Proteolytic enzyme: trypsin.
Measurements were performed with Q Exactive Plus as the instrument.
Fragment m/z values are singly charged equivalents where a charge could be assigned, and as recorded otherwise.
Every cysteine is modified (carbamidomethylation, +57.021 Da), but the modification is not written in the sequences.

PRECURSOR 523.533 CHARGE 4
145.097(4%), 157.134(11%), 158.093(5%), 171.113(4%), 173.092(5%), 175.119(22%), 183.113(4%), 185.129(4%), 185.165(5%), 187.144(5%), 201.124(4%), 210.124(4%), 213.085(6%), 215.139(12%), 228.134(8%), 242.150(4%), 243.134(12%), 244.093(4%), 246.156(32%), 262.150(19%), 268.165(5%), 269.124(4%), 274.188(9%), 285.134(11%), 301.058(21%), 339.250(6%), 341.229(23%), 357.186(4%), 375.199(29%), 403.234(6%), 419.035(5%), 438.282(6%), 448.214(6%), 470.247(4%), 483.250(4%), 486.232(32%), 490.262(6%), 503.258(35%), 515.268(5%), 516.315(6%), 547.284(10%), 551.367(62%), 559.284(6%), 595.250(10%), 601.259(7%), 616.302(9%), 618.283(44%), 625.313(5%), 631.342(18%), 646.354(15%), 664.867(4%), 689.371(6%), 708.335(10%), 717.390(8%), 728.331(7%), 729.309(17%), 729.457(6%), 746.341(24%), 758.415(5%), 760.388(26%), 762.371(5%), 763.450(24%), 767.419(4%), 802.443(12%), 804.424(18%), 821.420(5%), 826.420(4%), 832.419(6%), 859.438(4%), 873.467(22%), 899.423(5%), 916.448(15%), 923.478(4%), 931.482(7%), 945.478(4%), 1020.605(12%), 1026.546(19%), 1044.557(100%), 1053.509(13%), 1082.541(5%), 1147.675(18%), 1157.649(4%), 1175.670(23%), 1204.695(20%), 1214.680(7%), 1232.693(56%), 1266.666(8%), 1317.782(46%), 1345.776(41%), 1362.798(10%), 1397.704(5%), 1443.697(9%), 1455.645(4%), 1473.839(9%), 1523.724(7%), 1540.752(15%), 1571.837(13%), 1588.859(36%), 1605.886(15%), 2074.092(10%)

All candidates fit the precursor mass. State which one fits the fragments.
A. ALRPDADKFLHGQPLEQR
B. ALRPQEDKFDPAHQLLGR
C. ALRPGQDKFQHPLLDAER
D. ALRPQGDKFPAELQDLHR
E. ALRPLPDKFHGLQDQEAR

Candidate E.

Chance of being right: 99%
Peak annotations: 551.367 (b5); 1232.693 (b11); 1317.782 (a12); 618.283 (y5); 1345.776 (b12); 1588.859 (b14); 503.258 (y4); 246.156 (y2); 486.232 (y4-NH3); 375.199 (y3); 746.341 (y6); 763.450 (b7); 341.229 (b3); 1175.670 (b10); 175.119 (y1); 1204.695 (a11); 1147.675 (a10); 1540.752 (y13); 916.448 (y8); 1571.837 (b14-NH3); 1053.509 (y9); 1020.605 (b9-H2O); 285.134 (internal FH); 157.134 (a2); 1443.697 (y12); 1473.839 (b13); 601.259 (y5-NH3); 728.331 (y6-H2O); 1214.680 (b11-H2O); 1523.724 (y13-NH3); 438.282 (b4); 625.313 (internal PDKFH); 899.423 (y8-NH3); 158.093 (y1-NH3); 762.371 (y13-NH3++); 923.478 (b16++); 242.150 (internal LQ); 244.093 (internal QD); 357.186 (y3-H2O); 1157.649 (b10-H2O); 945.478 (y16-NH3++); 171.113 (internal GL); 185.129 (b2)